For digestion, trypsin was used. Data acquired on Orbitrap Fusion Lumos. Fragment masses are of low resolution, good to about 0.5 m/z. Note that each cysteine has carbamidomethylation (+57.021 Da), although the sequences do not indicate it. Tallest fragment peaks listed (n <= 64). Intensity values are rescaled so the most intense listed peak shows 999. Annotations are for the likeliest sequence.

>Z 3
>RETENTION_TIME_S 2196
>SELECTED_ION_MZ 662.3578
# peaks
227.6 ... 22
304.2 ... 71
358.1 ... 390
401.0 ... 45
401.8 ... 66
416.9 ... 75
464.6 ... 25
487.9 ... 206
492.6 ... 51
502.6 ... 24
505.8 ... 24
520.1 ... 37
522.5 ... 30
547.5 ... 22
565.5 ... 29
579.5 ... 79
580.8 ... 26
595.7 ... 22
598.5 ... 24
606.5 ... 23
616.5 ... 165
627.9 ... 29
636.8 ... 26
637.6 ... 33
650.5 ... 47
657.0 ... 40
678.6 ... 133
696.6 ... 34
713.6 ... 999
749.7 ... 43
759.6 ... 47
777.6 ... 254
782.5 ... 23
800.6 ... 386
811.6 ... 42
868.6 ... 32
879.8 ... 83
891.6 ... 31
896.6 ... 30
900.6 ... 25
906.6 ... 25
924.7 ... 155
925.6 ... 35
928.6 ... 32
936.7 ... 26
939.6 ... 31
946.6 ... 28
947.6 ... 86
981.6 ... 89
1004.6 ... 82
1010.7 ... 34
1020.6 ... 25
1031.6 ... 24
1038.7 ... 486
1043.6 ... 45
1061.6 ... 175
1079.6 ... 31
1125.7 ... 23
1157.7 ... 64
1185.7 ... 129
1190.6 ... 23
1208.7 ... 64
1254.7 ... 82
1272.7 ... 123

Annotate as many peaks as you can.
y7: 713.6
b11: 1038.7
y8: 800.6
b8: 777.6
y11: 1061.6
y6: 616.5
b9: 924.7
b7: 678.6
b12: 1185.7
b13: 1272.7
b10: 981.6
y9: 947.6
y10: 1004.6
b13-H2O: 1254.7
b6: 579.5
y12: 1208.7
b8-H2O: 759.6
y8(2+): 401.0
b11(2+): 520.1
b9 iso1: 925.6
a9: 896.6
y19(2+): 936.7
b11-H2O: 1020.6
y6-H2O: 598.5
y8-H2O: 782.5

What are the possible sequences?
IGALHSVVFGGFSPEALGAR (prob. 99%)

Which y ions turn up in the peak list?
y6, y7, y8, y9, y10, y11, y12 and y19.

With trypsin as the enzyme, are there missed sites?
Zero missed sites.

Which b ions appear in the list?
b6, b7, b8, b9, b10, b11, b12 and b13.

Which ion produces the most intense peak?
The ion y7 gives the peak at m/z 713.6; it corresponds to the last 7 residues (PEALGAR), charge 1+.